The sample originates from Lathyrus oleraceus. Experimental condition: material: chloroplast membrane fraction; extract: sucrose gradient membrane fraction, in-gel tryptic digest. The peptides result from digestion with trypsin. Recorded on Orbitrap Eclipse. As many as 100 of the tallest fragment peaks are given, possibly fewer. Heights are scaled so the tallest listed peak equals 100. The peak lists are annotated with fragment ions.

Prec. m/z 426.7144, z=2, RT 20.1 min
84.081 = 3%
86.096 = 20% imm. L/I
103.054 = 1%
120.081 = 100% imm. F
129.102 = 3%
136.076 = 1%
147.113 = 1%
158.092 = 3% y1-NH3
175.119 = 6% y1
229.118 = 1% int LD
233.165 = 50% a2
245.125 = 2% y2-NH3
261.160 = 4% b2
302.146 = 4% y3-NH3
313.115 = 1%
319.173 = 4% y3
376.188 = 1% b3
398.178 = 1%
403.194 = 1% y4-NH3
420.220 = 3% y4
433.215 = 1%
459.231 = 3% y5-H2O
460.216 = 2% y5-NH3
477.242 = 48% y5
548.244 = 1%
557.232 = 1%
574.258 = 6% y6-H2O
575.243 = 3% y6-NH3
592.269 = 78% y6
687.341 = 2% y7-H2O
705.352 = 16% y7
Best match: FLDGTGSR [almost certain]
Modified residues: none; Intensity explained: 96%; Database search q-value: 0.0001; From protein: Protein root UVB sensitive 2 (KIW84_032055, A0A9D5B1Q2); Residues: 404-411; Precursor neutral mass: 851.414 Da